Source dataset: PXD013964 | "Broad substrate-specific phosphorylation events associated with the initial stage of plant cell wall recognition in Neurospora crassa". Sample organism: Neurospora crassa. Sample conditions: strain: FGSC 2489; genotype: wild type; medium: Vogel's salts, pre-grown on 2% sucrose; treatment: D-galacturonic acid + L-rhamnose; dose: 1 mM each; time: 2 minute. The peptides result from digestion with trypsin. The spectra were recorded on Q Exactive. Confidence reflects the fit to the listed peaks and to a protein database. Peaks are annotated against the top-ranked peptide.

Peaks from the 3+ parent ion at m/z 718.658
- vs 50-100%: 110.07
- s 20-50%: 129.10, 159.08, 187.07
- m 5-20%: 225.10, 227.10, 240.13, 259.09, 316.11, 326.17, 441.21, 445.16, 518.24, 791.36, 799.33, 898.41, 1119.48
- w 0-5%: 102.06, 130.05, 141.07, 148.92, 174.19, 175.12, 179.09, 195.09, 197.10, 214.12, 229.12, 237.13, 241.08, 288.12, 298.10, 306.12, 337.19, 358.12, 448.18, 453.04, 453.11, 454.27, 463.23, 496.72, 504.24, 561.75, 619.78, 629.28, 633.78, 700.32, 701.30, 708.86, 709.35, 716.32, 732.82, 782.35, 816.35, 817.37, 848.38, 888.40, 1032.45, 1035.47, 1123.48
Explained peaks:
ion	m/z
immonium E	102.06
immonium H	110.07
a(2)	159.08
b(2)	187.07
int(HG)	195.09
int(HS)	225.10
int(PE)	227.10
y(2)-H2O	229.12
int(VH)	237.13
int(EE-H2O)	241.08
int(EE)	259.09
a(3)	288.12
b(3)-H2O	298.10
b(3)	316.11
y(4)	441.21
b(4)	445.16
int(KPEV)	454.27
b(9)^2	518.24
b(10)^2	561.75
y(13)-H2O^2	619.78
b(12)^2	633.78
y(7)	716.32
y(16)-H2O^2	782.35
y(16)^2	791.36
b(7)	799.33
y(8)	817.37
b(17)-H2O^2	848.38
y(9)	888.40
b(8)	898.41
y(11)	1032.45
b(9)	1035.47
y(12)	1119.48
Peptide matches:
- DAEEKPEVHSGSATTSSHGEV: 0.99
Theoretical neutral mass: 2152.9509 Da; Bonds covered: 12 of 20; From protein: Hexose transporter HXT13 (NCU01633, Q1K4S3); Protein positions: 512-532; Species: Neurospora crassa; Residues whose order the peaks leave open: D1-A2, P6-E7, G11-S12, T15-S17, H18-V21